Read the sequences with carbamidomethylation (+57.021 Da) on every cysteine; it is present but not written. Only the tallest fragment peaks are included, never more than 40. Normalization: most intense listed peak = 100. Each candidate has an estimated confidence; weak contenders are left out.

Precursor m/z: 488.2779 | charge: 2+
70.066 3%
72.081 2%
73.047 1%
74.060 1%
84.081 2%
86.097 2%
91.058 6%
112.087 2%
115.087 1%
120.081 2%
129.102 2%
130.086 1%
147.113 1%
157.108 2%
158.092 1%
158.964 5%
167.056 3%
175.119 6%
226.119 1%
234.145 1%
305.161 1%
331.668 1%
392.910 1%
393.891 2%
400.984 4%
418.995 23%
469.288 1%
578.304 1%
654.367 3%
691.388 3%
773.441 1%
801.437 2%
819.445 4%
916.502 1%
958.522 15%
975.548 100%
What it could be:
1. RQIAGQFR	probable
PTMs: none
Calculated monoisotopic mass: 974.5410 Da
Error: +0.3 ppm
Matched intensity: 63%
Measured neutral mass: 974.541 Da
Residues whose order the peaks leave open: G5-Q6
Peaks accounted for: 86.097 immonium L/I, 112.087 immonium R-NH3, 120.081 immonium F, 157.108 y1-H2O, 158.092 y1-NH3, 175.119 y1, 305.161 y2-NH3, 469.288 b4, 578.304 y5, 654.367 b6, 691.388 y6, 773.441 a7, 801.437 b7, 819.445 y7, 975.548 precursor

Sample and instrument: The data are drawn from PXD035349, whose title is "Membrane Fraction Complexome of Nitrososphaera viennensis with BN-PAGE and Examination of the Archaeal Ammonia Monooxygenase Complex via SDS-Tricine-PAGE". This one is from Nitrososphaera viennensis EN76. Sample details: strain: EN76; material: membrane fraction; medium: freshwater medium with ammonium chloride and pyruvate; setting: continuous bioreactor culture; extract: n-dodecyl-beta-D-maltoside solubilised membrane proteins, gel bands. Proteolysis: trypsin. Measured on Q Exactive HF. Fragments with a clear isotope pattern were recalculated as singly charged ions.